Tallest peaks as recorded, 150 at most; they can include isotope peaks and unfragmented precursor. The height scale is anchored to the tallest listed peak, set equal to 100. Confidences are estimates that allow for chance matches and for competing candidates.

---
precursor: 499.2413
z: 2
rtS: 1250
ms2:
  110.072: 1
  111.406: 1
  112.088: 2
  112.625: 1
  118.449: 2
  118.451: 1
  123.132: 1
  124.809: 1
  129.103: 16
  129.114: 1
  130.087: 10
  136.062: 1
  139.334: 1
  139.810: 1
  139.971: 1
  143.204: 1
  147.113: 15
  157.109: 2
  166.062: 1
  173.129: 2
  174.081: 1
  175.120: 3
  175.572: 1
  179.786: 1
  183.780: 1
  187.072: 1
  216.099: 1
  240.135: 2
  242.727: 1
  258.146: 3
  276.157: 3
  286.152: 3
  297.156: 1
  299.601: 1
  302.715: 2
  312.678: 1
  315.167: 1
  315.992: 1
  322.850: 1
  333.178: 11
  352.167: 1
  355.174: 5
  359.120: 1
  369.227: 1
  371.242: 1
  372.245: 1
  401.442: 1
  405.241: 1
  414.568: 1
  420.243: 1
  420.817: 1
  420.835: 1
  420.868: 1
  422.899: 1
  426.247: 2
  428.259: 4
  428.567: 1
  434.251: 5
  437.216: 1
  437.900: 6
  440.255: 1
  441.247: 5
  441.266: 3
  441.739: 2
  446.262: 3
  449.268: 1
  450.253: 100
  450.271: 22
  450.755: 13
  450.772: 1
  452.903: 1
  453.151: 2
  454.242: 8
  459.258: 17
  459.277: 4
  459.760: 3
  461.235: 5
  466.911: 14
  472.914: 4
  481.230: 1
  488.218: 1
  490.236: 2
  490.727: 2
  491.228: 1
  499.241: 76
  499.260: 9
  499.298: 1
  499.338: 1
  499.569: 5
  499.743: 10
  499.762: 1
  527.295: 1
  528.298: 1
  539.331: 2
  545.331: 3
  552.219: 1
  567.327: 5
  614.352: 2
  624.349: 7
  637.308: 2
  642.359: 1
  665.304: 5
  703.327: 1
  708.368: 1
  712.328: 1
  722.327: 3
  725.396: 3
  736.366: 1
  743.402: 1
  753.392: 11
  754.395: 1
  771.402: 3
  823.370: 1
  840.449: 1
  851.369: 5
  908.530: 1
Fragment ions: 147.11 y1 +K; 276.16 y2 +E; 333.18 y3 +G; 446.26 y4 +L; 545.33 y5 +V; 712.33 y6 +S[Phospho]; 286.15 b2 +RE; 453.15 b3 +S[Phospho]; 552.22 b4 +V; 665.30 b5 +L; 722.33 b6 +G; 851.37 b7 +E; 129.10 y1-H2O; 130.09 y1-NH3; 258.15 y2-H2O; 315.17 y3-H2O; 614.35 y6-H3PO4; 743.40 y7-H3PO4; 823.37 y7-H2O; 355.17 b3-H3PO4; 454.24 b4-H3PO4; 567.33 b5-H3PO4; 624.35 b6-H3PO4; 312.68 b6-H3PO4 2+; 753.39 b7-H3PO4; 129.11 a1; 637.31 a5; 450.25 precursor-H3PO4 2+; 490.24 precursor-H2O 2+; 490.73 precursor-NH3 2+; 499.24 precursor 2+; 187.07 int GE; 112.09 imm(R-NH3); 450.76 precursor-H3PO4 2+ isotope; 491.23 precursor-NH3 2+ isotope; 754.40 b7-H3PO4 isotope
Matches:
  RES[Phospho]VLGEK (99%)
Mods: phosphorylation on S3
Monoisotopic mass: 996.4641 Da
Precursor mass error: +3.9 ppm
Source protein: Stonin-2 (STON2, Q8WXE9)
Protein positions: 744-751
Species: Homo sapiens
Residues whose order the peaks leave open: R1-E2

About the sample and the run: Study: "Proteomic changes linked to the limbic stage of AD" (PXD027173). The sample comes from Homo sapiens. Conditions of this sample: material: brain tissue, perirhinal cortex; clinical group: Alzheimer's disease (Braak stage III-IV); extract: Fe(III)-IMAC phosphopeptide enrichment. For digestion, trypsin was used. Data were collected with HCD fragmentation on Q Exactive HF.